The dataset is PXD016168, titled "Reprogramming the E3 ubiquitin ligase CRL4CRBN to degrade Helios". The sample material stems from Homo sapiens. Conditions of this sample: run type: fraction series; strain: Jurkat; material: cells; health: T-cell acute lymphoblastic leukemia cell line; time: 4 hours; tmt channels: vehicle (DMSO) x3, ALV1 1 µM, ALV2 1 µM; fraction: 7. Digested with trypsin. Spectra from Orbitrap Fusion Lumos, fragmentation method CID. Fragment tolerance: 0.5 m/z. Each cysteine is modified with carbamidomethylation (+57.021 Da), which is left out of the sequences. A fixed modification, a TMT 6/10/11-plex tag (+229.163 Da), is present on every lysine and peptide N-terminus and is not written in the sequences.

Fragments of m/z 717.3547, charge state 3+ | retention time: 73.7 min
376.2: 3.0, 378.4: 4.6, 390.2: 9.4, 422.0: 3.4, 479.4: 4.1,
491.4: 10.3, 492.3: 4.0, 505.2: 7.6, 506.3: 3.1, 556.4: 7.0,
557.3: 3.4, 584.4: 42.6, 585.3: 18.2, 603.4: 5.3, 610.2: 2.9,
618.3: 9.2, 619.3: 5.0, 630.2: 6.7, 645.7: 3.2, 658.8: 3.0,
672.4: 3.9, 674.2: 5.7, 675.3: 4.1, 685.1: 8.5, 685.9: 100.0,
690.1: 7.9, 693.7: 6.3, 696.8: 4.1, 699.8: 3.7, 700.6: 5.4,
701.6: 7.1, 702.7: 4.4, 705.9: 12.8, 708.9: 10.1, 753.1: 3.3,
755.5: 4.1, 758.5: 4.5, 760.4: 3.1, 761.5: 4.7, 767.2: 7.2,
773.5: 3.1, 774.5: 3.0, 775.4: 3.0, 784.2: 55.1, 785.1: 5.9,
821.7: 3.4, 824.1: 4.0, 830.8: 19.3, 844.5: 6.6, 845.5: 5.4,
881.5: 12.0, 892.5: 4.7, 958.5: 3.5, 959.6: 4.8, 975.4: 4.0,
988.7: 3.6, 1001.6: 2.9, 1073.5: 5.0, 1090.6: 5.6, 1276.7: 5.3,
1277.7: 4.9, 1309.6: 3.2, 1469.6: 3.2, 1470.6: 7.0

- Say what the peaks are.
  - 390.2: y4
- 505.2: y5
- 618.3: y6
- 755.5: y7
- 479.4: y9++
- 1469.6: y14
- 784.2: y15++
- 584.4: b4
- 892.5: b8
- 988.7: b18++
- 506.3: y5 13C
- 585.3: b4 13C

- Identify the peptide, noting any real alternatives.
  SGPLPPGGWDDSHLDSAGR
Chance of being right: 99%

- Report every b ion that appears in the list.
  b4, b8 and b18.

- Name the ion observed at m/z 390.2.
  You are looking at y4 at m/z 390.2, which corresponds to the last 4 residues (SAGR), charge 1+.